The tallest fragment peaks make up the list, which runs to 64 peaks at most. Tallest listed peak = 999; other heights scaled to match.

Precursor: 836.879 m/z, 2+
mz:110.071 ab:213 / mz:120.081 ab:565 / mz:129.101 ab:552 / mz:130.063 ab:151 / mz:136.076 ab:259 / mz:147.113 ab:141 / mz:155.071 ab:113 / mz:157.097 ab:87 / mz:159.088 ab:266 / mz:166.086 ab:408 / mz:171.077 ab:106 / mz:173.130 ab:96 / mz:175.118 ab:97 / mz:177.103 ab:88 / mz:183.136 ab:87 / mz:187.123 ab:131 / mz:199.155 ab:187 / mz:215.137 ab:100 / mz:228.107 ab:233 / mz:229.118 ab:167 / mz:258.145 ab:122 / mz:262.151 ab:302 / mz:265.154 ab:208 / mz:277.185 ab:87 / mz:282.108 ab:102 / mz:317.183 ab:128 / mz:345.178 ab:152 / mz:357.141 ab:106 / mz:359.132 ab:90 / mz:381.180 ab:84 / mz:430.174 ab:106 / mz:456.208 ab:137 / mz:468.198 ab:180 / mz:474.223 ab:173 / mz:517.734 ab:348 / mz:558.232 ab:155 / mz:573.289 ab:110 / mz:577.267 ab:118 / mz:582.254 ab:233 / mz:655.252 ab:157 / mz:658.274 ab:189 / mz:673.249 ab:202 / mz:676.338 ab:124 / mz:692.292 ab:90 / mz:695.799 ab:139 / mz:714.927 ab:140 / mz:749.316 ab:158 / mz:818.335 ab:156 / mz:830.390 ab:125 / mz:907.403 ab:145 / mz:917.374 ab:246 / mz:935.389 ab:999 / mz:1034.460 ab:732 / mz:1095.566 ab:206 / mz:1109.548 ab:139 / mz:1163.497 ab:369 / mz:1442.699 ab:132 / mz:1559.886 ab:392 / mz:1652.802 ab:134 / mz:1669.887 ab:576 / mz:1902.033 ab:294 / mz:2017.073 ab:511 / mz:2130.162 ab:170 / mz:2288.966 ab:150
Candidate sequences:
* WGDAGADYVVESTGVF [confident, 99%]
Mods: none
Molecular formula: C76H105N17O26
Matched intensity: 35%
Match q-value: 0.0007
Precursor neutral mass: 1671.743 Da
Stretches of unproven order: W1-D3, G5-A6, Y8-V9, S12-G14
Fragment annotation: y_1+ = 166.086; y_2+ = 265.154; b_3+ = 359.132; b_4+ = 430.174; b_6+ = 558.232; b_7+ = 673.249; b_9+ = 935.389; b_10+ = 1034.460; b_11+ = 1163.497; b_7-H2O+ = 655.252; b_9-H2O+ = 917.374; internal-TGV = 258.145; internal-STGV = 345.178; imm. F = 120.081; imm. Y = 136.076

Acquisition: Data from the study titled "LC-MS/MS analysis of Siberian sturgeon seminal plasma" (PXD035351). Species of origin: Acipenser baerii. Recorded for this sample: material: seminal plasma; treatment: LH-RH injection. Protease for the digest: trypsin. MS used: Orbitrap Exploris 480.